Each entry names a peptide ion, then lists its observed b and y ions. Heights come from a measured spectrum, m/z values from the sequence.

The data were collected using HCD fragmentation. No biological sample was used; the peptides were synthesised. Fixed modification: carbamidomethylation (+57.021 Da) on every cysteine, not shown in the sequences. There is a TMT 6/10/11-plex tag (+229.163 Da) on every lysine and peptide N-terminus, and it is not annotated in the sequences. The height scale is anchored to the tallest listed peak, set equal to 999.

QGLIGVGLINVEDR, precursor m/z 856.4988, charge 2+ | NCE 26
175.1190 999 y1
290.1459 519 y2
358.2288 400 b1
415.2502 170 b2
419.1885 60 y3
528.3343 480 b3
632.2998 190 y5
641.4184 649 b4
698.4398 170 b5
745.3839 50 y6
797.5082 519 b6
854.5297 80 b7
915.4894 490 y8
967.6138 170 b8
1014.5579 50 y9
1071.5793 629 y10
1080.6979 200 b9
1184.6633 360 y11
1194.7407 80 b10
1293.8092 80 b11
1354.7689 410 y13
1422.8518 330 b12
1537.8788 779 b13

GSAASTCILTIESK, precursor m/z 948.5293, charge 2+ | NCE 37
287.1917 140 b1
374.2237 270 b2
376.2757 999 y1
445.2608 380 b3
463.3078 719 y2
516.2979 460 b4
592.3503 470 y3
603.3300 300 b5
704.3776 220 b6
705.4344 270 y4
806.4821 450 y5
864.4083 669 b7
919.5662 330 y6
977.4924 460 b8
1032.6503 100 y7
1090.5764 430 b9
1191.6241 370 b10
1293.7285 80 y9
1304.7081 50 b11
1380.7606 110 y10
1433.7507 120 b12
1520.7827 50 b13

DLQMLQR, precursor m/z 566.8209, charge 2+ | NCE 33
175.1190 919 y1
303.1775 100 y2
345.1971 539 b1
416.2616 80 y3
458.2812 160 b2
547.3021 100 y4
586.3398 869 b3
675.3607 150 y5
717.3802 999 b4
788.4447 679 y6
830.4644 589 b5
958.5229 340 b6

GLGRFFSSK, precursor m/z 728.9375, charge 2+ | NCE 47
287.1917 999 b1
376.2757 370 y1
400.2757 559 b2
457.2972 320 b3
463.3078 230 y2
550.3398 200 y3
613.3983 190 b4
697.4082 140 y4
844.4766 90 y5
907.5352 40 b6
994.5671 30 b7
1081.5992 50 b8

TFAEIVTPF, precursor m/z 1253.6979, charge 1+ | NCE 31
263.1390 30 y2
331.2179 80 b1
364.1867 10 y3
478.2863 110 b2
549.3234 160 b3
678.3660 999 b4
791.4501 799 b5
890.5185 629 b6
991.5662 370 b7

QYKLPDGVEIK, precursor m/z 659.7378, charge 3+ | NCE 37
358.2288 219 b1
376.2757 468 y1
439.7787 437 b3^2+
489.3598 281 y2
493.7896 31 y7^2+
496.3207 437 b4^2+
521.2921 94 b2
602.3605 999 b6^2+
618.4024 250 y3
630.8713 156 b7^2+
680.4055 156 b8^2+
717.4708 31 y4
728.9606 62 y9^2+
744.9268 250 b9^2+
774.4922 624 y5
801.4688 94 b10^2+
810.4922 187 y10^2+
878.5500 94 b3
889.5192 94 y6
986.5720 531 y7
991.6341 62 b4
1099.6560 94 y8
1203.7137 62 b6

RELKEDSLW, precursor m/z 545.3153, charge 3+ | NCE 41
193.6393 60 b1^2+
205.0972 268 y1
258.1606 45 b2^2+
318.1812 45 y2
386.2713 104 b1
493.3316 30 b4^2+
515.3139 45 b2
557.8528 89 b5^2+
615.3663 999 b6^2+
628.3979 149 b3
658.8824 224 b7^2+
715.4244 75 b8^2+
1119.6248 15 y7
1229.7255 30 b6